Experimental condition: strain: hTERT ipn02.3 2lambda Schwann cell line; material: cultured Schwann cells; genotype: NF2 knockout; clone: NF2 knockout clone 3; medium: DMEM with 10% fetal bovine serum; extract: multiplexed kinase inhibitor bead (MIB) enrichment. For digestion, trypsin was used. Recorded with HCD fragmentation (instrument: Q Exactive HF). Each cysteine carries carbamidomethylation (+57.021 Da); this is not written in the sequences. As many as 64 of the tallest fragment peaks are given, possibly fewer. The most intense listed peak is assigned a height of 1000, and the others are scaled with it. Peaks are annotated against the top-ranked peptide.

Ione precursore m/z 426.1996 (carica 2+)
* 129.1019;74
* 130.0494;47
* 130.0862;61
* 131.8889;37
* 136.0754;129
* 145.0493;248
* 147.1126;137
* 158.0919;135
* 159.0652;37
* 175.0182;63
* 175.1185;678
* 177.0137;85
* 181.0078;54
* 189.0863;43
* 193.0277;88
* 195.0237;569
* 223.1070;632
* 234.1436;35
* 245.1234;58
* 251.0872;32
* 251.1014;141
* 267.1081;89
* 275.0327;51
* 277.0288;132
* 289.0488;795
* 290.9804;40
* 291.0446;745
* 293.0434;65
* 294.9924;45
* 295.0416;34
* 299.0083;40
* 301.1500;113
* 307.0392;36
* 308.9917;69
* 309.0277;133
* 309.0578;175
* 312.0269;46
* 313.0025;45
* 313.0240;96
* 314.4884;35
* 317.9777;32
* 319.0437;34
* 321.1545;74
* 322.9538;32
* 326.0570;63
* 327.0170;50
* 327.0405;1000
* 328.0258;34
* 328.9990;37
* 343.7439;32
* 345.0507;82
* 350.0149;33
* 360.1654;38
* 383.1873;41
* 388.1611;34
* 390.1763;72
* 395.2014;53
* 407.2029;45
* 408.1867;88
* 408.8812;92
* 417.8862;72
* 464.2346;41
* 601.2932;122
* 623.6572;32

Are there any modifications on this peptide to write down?
No, nothing to report.

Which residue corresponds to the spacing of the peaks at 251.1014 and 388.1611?
The match is histidine (H): gap 137.0597, residue mass 137.0589.

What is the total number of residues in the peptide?
7 amino acid residues.

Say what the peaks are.
223.1070 [a(2)]; 251.1014 [b(2)]; 147.1126 [y(1)]; 136.0754 [imm Y]; 601.2932 [y(5)]; 301.1500 [y(5)++]; 129.1019 [y(1)-H2O]; 130.0862 [y(1)-NH3]; 464.2346 [y(4)]; 360.1654 [a(3)]; 234.1436 [y(2)]; 388.1611 [b(3)]

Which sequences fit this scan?
SYHETSK
Posterior probability: 85%

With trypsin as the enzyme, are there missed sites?
There are none.